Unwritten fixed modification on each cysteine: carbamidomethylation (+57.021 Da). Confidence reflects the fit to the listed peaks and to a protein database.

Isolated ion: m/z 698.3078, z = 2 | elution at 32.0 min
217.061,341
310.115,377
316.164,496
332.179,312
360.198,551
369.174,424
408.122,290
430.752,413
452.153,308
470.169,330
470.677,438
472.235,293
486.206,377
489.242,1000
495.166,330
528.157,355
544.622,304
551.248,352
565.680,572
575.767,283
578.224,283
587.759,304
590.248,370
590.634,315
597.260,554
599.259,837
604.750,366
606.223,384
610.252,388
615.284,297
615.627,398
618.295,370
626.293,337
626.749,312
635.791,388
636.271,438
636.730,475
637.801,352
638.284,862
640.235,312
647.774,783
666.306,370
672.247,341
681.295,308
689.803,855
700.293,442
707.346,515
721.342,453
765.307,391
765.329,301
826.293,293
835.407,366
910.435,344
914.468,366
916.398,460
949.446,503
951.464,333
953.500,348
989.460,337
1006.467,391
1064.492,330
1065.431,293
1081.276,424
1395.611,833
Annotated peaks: 360.20 is y3, 489.24 is y4, 707.35 is y6, 835.41 is y7, 949.45 is y8, 1006.47 is y9, 618.30 is y5-H2O, 666.31 is prec-CH4SO++, 1395.61 is prec
Sequences that fit:
* M(+15.99)NQGNQAFENAR: near certain
Mods: oxidation on M1
Molecular formula: C55H86N20O21S
Monoisotopic mass: 1394.5997 Da
Precursor mass error: +1.0 ppm
Explained intensity: 18%
Bonds covered: 6 of 11
Protein: Cytochrome c oxidase assembly factor 3, mitochondrial (coa3, G2TRJ9)
Protein's organism: Schizosaccharomyces pombe
Order not shown by the fragments: M1-Q3, A7-F8, N10-R12

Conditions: In terms of species, the sample is from Schizosaccharomyces pombe 927. The study identifies translational activators (Cbp7, Cbp8) and partners controlling Cytb and Cox1 synthesis in fission yeast mitochondria. cMyc-tagged Cbp7, Mrh5 and Ppr4 were immunoprecipitated from mitochondrial extracts, with an untagged wild type as control, and co-purifying proteins were identified by LC-MS/MS. Experimental condition: material: mitochondria; extract: anti-cMyc immunoprecipitate. enzyme=trypsin. What were the spectra measured on? timsTOF Pro.